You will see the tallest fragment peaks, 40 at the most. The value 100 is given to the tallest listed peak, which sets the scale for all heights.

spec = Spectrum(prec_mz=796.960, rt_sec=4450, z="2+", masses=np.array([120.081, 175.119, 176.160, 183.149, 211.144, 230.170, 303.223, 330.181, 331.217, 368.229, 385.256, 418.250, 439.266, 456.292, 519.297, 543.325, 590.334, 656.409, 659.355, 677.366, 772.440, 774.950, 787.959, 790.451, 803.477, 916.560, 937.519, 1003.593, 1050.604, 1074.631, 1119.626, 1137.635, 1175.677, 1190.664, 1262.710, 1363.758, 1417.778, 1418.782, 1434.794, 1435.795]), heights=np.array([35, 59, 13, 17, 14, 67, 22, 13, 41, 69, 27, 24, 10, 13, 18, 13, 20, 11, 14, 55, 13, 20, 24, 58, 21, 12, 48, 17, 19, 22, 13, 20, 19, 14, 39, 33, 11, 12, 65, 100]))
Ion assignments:
120.081  imm. F
175.119  y1
183.149  internal-PL-CO
211.144  internal-PL
230.170  tag ion
303.223  a1
331.217  b1
368.229  y3-NH3
385.256  y3
418.250  b2
439.266  y4-NH3
456.292  y4
519.297  b3
543.325  y5
590.334  b4
656.409  y6
659.355  b5-H2O
677.366  b5
772.440  b6-H2O
787.959  parent-H2O²⁺
790.451  b6
803.477  y7
916.560  y8
937.519  b7
1003.593  y9
1050.604  b8
1074.631  y10
1119.626  b9-H2O
1137.635  b9
1175.677  y11
1190.664  b10-H2O
1262.710  y12
ID: [+229.1629]-TSTASIFLSAPLR
How sure: very high, 99%
Mods: a TMT 6/10/11-plex tag on the N-terminus; Calculated mass: 1591.9136 Da; Bonds covered: 11 of 12; Neutral mass: 1591.905 Da

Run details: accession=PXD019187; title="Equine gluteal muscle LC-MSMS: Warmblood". Organism(s): Equus caballus. Experimental condition: strain: Warmblood; material: gluteus medius muscle; mixed groups: myofibrillar myopathy and control horses in one TMT10 set; extract: RIPA buffer protein extract, tryptic peptides. Protease used: trypsin. Measurements were performed with Q Exactive HF as the instrument.